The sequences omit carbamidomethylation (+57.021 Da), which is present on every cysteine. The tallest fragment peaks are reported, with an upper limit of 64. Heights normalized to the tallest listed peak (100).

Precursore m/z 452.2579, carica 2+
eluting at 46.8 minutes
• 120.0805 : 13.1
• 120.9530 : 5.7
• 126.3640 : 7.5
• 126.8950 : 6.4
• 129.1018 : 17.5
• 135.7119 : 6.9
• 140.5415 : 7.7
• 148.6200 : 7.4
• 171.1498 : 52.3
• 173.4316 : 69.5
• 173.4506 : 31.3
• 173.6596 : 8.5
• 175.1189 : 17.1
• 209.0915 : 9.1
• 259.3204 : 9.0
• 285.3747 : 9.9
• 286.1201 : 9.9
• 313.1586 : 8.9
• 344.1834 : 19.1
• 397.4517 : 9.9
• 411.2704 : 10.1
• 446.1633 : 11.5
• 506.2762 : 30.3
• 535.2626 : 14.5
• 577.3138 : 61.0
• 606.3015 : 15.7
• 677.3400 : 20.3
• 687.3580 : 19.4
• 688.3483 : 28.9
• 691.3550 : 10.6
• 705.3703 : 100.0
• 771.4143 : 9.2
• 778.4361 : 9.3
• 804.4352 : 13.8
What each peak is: 171.1498: a2 | 175.1189: y1 | 344.1834: y6-H2O++ | 506.2762: y4 | 577.3138: y5 | 687.3580: y6-H2O | 688.3483: y6-NH3 | 705.3703: y6 | 804.4352: y7
Likeliest peptide: VVQATMVR
Conf.: very high, 99%
Precursor error: +0.5 ppm
Explained intensity: 50%
Backbone bonds with an ion: 5 of 7
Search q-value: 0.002
Precursor neutral mass: 902.501 Da

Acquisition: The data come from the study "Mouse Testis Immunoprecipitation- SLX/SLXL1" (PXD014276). Sample origin: Mus musculus. The sample: material: testis lysate; treatment: SLX/SLXL1 antibody immunoprecipitation. The digesting enzyme was trypsin. Note that fragmentation was by HCD.